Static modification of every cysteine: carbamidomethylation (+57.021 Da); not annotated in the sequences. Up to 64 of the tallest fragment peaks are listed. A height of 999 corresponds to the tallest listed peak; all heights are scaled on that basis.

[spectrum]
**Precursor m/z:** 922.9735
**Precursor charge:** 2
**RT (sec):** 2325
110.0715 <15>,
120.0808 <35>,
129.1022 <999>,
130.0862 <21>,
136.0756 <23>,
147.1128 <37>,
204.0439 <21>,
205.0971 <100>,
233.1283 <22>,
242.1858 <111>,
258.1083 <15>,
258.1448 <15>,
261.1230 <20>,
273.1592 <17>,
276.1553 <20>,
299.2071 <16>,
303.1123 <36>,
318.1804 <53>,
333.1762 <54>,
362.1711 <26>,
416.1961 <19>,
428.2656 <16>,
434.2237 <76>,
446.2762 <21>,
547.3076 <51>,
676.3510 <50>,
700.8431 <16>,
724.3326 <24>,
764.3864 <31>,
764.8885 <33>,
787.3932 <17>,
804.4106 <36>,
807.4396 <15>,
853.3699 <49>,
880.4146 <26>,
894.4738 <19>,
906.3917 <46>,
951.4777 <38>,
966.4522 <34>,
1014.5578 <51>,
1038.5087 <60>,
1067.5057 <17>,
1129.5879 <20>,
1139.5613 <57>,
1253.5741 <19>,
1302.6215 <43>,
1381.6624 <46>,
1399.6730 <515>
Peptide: FGLKPYTSFQELTGEK
Match confidence: 99%
Modifications: none
Elemental formula: C86H129N19O26
Precursor mass error: -1.7 ppm
Explained intensity: 87%
Backbone bonds with an ion: 14 of 15
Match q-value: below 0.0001
Residues whose order the peaks leave open: F1-G2
Annotated peaks:
| m/z | ion |
|---|---|
| 120.0808 | imm. F |
| 129.1022 | y1-H2O |
| 130.0862 | y1-NH3 |
| 136.0756 | imm. Y |
| 147.1128 | y1 |
| 205.0971 | b2 |
| 233.1283 | internal PY-CO |
| 242.1858 | internal LK |
| 258.1083 | internal QE |
| 258.1448 | y2-H2O |
| 261.1230 | internal PY |
| 276.1553 | y2 |
| 299.2071 | internal GLK |
| 318.1804 | b3 |
| 333.1762 | y3 |
| 362.1711 | internal PYT |
| 428.2656 | b4-H2O |
| 434.2237 | y4 |
| 446.2762 | b4 |
| 547.3076 | y5 |
| 676.3510 | y6 |
| 724.3326 | internal PYTSFQ |
| 764.3864 | y13^2+ |
| 764.8885 | y13^2+ M+1 |
| 804.4106 | y7 |
| 807.4396 | b7 |
| 894.4738 | b8 |
| 951.4777 | y8 |
| 1038.5087 | y9 |
| 1139.5613 | y10 |
| 1302.6215 | y11 |
| 1381.6624 | y12-H2O |
| 1399.6730 | y12 |

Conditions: Source organism: Mus musculus. Sample conditions: strain: NIH3T3; material: cell lysate; extract: biotinylated 20(S)-hydroxycholesterol probe pulldown. The peptides come from proteins digested with trypsin. The data were collected using HCD fragmentation.